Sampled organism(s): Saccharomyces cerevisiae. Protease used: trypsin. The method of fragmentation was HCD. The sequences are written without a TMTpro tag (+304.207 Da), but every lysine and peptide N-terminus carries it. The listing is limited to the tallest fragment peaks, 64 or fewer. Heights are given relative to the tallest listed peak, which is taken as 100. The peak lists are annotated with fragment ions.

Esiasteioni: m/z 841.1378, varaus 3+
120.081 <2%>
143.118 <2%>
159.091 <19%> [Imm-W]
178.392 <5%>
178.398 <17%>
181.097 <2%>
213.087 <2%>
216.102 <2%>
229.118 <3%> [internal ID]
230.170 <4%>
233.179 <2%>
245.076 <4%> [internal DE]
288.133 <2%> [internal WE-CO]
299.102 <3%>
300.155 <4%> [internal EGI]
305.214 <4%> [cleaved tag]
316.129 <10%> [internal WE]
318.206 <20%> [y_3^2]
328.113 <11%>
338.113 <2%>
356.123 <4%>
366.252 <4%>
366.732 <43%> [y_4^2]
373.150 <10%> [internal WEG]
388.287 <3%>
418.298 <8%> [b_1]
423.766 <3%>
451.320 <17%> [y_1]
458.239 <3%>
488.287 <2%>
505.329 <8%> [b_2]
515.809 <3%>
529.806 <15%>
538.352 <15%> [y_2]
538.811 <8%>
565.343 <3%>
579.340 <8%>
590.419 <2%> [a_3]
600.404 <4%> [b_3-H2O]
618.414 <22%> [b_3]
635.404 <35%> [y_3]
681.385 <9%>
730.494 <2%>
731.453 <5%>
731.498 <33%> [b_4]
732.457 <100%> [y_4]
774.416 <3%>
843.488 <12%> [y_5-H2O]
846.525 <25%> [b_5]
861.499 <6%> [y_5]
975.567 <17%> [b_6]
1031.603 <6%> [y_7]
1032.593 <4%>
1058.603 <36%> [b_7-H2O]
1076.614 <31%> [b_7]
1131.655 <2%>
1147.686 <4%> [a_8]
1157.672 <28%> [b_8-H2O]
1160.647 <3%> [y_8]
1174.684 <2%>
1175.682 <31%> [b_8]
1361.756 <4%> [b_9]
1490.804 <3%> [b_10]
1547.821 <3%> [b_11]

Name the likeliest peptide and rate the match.
LSIIDETVWEGIEPPSK, 0.99

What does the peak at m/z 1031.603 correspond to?
It is y_7 at m/z 1031.603: the last 7 residues (GIEPPSK), charge 1+.